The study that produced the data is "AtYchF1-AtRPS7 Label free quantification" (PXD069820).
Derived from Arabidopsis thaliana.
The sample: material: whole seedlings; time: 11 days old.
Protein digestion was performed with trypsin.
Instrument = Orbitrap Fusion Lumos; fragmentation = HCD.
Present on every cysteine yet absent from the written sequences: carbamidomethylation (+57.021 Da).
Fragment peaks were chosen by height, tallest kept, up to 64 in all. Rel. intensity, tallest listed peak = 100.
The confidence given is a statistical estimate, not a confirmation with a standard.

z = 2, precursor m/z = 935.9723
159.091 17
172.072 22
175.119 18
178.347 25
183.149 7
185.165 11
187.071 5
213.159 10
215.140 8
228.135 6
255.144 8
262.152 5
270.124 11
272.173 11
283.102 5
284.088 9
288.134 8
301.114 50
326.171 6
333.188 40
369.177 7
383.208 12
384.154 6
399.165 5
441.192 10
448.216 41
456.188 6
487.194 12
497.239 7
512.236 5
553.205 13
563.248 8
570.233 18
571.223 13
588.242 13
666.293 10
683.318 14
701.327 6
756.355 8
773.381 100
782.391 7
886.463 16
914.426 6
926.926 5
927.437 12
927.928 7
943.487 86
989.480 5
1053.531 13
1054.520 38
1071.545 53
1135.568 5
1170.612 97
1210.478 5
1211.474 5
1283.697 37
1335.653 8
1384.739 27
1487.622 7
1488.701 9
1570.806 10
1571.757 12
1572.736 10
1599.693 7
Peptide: NGEWTIVQGLPIDDASR
Assignment confidence: 99%
Alternatives: none
Chemical formula: C81H127N23O28 | Monoisotopic mass: 1869.9221 Da | Mass error: +4.3 ppm | Explained intensity: 77% | Bond coverage: 14 of 16 | Measured neutral mass: 1869.930 Da | Stretches of unproven order: N1-G2, P11-I12
Identified fragments: 159.091 = imm(W), 172.072 = b2, 175.119 = y1, 185.165 = int IV-CO, 187.071 = int GE, 213.159 = int IV, 215.140 = int TI, 228.135 = int VQ, 262.152 = y2, 270.124 = int WT-H2O, 283.102 = b3-H2O, 284.088 = b3-NH3, 288.134 = int WT, 301.114 = b3, 326.171 = int PID, 333.188 = y3, 448.216 = y4, 487.194 = b4, 512.236 = int PIDDA, 563.248 = y5, 570.233 = b5-H2O, 588.242 = b5, 683.318 = b6-H2O, 701.327 = b6, 756.355 = y7-NH3, 773.381 = y7, 782.391 = b7-H2O, 886.463 = y8, 943.487 = y9, 1053.531 = y10-H2O, 1054.520 = y10-NH3, 1071.545 = y10, 1170.612 = y11, 1283.697 = y12, 1384.739 = y13